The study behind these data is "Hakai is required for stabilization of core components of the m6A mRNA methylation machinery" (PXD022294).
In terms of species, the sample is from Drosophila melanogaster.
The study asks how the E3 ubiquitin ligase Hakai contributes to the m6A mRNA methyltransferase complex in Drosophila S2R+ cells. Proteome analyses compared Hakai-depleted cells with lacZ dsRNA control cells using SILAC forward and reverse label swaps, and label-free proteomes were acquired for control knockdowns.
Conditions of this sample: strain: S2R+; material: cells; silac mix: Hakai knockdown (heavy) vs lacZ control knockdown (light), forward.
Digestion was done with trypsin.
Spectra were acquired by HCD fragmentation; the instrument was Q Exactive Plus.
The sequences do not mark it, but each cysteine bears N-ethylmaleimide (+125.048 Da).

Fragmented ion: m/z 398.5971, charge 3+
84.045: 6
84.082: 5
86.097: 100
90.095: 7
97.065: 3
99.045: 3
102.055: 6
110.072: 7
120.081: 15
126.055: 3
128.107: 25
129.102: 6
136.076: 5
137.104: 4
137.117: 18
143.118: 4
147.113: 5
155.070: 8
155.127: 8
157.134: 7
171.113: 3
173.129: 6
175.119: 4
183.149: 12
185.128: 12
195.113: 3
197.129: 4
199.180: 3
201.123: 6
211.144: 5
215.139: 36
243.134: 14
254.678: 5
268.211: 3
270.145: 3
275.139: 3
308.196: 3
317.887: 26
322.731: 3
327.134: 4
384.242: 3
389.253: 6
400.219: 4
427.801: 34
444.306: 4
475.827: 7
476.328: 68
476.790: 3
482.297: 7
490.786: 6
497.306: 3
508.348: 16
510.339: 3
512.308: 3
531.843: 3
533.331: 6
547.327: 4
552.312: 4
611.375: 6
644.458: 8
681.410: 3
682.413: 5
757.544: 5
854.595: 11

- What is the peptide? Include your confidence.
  {"LEPPIK[+8.0142]PLLR[+10.0083]": 0.99}

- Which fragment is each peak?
  immonium E-H2O at 84.045; immonium L/I at 86.097; immonium E at 102.055; int PI-CO at 183.149; y1 at 185.128; int PP at 195.113; int PI at 211.144; a2 at 215.139; b2 at 243.134; y4++ at 254.678; int PPI at 308.196; y8+++ at 317.887; y5++ at 322.731; y7++ at 427.801; int PPIK[+8.0142] at 444.306; y8++ at 476.328; y4 at 508.348; y9-H2O++ at 531.843; y5 at 644.458; y6 at 757.544; y7 at 854.595